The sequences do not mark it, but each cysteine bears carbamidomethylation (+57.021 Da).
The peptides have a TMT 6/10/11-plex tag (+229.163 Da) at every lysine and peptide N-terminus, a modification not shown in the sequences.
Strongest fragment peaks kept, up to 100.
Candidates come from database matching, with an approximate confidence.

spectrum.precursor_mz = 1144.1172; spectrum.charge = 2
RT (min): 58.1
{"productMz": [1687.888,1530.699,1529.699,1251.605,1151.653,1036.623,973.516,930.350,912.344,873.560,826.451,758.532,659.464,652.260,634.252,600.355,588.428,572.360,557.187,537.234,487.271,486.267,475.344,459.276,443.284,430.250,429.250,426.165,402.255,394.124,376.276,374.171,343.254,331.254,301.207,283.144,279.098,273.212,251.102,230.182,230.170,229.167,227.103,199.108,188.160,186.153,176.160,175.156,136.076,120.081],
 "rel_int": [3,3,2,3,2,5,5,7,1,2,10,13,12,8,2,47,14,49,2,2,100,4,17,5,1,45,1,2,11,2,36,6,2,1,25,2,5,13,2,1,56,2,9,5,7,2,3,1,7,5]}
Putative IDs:
1. AEGIPEFYDYDVALVK, 99%
Mods: only the fixed ones; Bond coverage: 14 of 15; Observed mass: 2286.220 Da; Stretches of unproven order: P5-E6
Annotation: 120.081 = imm. F; 136.076 = imm. Y; 199.108 = int PE-CO; 227.103 = int PE; 230.170 = whole tag; 251.102 = int YD-CO; 273.212 = a1; 279.098 = int YD; 301.207 = b1; 374.171 = int PEF; 376.276 = y1; 394.124 = int DYD; 402.255 = a2; 426.165 = int FYD; 430.250 = b2; 459.276 = a3; 475.344 = y2; 487.271 = b3; 537.234 = int PEFY; 557.187 = int YDYD; 572.360 = a4; 588.428 = y3; 600.355 = b4; 652.260 = int PEFYD; 659.464 = y4; 758.532 = y5; 826.451 = b6; 873.560 = y6; 973.516 = b7; 1036.623 = y7; 1151.653 = y8; 1251.605 = b9; 1529.699 = b11; 1530.699 = b11 isotope; 1687.888 = y12

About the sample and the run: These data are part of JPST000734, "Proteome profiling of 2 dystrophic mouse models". The sample analysed here came from Mus musculus. Conditions of this sample: strain: C57BL/6 background; material: tibialis anterior muscle; health: mixed: healthy and Duchenne muscular dystrophy models; time: 16 weeks of age; multiplexed genotypes: wild type, mdx, mdx52 (3 mice each); fraction: IEF fraction 14. Digestion was done with trypsin. Spectra from Q Exactive, fragmentation method HCD.